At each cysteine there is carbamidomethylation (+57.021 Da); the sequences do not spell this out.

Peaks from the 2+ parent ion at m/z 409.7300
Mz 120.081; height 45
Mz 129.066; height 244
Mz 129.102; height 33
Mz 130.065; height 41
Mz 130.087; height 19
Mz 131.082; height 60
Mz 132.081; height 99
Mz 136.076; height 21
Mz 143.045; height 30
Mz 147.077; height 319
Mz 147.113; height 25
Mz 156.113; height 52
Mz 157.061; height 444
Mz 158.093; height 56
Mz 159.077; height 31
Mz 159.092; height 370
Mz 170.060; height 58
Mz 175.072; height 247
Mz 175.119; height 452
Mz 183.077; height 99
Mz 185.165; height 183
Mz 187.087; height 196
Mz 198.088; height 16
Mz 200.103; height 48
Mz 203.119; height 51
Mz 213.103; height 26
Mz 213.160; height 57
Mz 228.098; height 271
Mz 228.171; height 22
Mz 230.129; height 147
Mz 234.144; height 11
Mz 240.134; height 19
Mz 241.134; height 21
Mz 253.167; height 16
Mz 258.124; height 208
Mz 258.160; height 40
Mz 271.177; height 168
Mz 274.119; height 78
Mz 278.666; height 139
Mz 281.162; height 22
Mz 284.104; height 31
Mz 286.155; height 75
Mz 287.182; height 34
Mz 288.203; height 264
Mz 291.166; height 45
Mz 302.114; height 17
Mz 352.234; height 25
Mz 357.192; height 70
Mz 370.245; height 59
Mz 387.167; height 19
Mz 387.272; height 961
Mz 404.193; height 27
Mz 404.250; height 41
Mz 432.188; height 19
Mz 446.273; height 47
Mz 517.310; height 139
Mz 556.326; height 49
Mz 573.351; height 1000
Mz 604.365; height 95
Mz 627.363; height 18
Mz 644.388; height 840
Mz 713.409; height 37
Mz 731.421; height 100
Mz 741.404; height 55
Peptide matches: {"SSAWVIR": 0.99}
Cleavages seen: 6 of 6
Protein match: C-type lectin domain family 12 member A (CLEC12A, Q5QGZ9)
Position in protein: 211-217
Organism: Homo sapiens
Residues the ladder does not order: none
Peak labels: 131.082: SA-CO internal, 147.077: a2, 157.061: b2-H2O, 158.093: y1-NH3, 159.077: SA internal, 159.092: Imm-W, 175.072: b2, 175.119: y1, 185.165: VI-CO internal, 213.160: VI internal, 228.098: b3-H2O, 230.129: AW-CO internal, 258.124: AW internal, 258.160: WV-CO internal, 271.177: y2-NH3, 278.666: y4-NH3++, 286.155: WV internal, 287.182: y4++, 288.203: y2, 357.192: AWV internal, 370.245: y3-NH3, 387.272: y3, 404.193: a4, 432.188: b4, 556.326: y4-NH3, 573.351: y4, 627.363: y5-NH3, 644.388: y5, 713.409: y6-H2O, 731.421: y6

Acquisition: The analysed material came from Homo sapiens. Tandem mass spectra were obtained by HCD.